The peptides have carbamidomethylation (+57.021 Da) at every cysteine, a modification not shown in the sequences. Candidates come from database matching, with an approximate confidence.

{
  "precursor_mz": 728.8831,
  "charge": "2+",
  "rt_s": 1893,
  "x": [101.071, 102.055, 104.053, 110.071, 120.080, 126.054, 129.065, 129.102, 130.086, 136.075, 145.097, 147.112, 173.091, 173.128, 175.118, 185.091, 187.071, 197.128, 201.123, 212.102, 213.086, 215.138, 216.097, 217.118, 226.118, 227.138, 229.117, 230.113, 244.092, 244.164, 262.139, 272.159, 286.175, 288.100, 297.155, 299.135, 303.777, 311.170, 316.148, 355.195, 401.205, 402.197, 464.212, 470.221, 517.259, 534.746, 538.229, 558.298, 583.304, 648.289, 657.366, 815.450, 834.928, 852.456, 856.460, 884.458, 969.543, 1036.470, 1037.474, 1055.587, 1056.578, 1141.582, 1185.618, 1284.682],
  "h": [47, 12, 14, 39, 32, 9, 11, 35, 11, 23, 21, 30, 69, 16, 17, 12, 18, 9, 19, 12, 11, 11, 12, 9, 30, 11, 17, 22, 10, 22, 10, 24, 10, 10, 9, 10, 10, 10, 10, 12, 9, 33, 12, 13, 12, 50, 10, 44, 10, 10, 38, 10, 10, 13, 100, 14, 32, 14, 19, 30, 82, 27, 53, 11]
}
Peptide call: TAVESIQAVRPQAS - 90%
PTMs: none
Molecular formula: C61H105N19O22
Intensity explained: 54%
Backbone bonds with an ion: 8 of 13
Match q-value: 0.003
Protein: Myb-like protein X (LOC116293919, A0A6P8HNM3)
Position in protein: 83-96
Precursor neutral mass: 1455.752 Da
Termini: one end was not made by the enzyme
Order not fixed by the main ion series: T1-A2, Q7-A8, P11-S14
Peaks accounted for:
101.071,imm(Q)
102.055,imm(E)
145.097,a2
173.091,b2
173.128,internal SI-CO
201.123,internal SI
226.118,internal PQ
229.117,internal VE
244.164,a3
272.159,b3
297.155,internal PQA
316.148,internal VES
401.205,b4
402.197,y4
470.221,b5-H2O
558.298,y5
583.304,b6-H2O
657.366,y6
856.460,y8
969.543,y9
1055.587,b10
1056.578,y10
1185.618,y11
1284.682,y12

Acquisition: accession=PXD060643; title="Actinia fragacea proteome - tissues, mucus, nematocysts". The sample was prepared from Actinia fragacea. Proteins were proteolysed with trypsin. Instrument and fragmentation method: Q Exactive HF, HCD.